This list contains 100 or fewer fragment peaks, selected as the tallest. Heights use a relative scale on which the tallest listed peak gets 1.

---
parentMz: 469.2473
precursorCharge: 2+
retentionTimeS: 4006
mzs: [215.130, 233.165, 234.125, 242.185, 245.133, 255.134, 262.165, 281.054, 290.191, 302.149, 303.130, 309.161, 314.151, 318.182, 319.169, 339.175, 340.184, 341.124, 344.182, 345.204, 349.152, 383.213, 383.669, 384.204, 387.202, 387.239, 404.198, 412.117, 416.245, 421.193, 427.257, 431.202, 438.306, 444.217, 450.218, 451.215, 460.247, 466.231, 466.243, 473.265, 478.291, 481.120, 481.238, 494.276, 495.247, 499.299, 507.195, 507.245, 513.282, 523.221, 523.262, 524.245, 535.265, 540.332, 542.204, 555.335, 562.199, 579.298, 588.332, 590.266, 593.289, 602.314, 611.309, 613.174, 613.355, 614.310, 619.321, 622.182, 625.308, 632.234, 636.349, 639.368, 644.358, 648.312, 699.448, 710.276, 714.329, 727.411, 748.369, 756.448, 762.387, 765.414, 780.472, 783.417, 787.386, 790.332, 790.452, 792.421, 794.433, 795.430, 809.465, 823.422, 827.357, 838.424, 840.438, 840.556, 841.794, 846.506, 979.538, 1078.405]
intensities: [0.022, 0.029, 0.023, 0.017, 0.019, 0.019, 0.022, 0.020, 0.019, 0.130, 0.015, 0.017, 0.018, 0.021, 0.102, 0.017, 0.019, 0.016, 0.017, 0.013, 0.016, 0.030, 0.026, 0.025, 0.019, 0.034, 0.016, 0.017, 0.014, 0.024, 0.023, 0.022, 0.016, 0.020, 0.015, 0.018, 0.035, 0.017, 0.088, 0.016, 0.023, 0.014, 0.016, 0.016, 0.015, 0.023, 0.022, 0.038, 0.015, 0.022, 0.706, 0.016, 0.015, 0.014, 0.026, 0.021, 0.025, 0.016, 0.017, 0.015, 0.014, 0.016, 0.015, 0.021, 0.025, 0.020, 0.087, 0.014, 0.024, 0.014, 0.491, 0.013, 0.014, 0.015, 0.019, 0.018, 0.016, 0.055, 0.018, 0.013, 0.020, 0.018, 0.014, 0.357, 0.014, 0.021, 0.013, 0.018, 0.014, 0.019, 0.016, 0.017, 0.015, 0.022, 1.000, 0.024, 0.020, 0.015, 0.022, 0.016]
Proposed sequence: PGFLGFGSR
Estimated confidence: 0.99
Modified residues: none; Precursor mass error: -1.8 ppm; Explained intensity: 65%; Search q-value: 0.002; Stretches of unproven order: G7-R9
Labelled peaks:
  840.438 y8
  523.262 y5
  636.349 y6
  783.417 y7
  302.149 b3
  319.169 y3
  466.243 y4
  619.321 b6
  460.247 parent-H2O²⁺
  383.213 y7-H2O²⁺
  318.182 int. GFL
  765.414 y7-H2O
  823.422 y8-NH3
  349.152 int. GFGS

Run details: Sample origin: Adineta vaga. Conditions of this sample: material: whole animal soluble protein extract. Proteins were proteolysed with trypsin. Instrument | timsTOF Pro.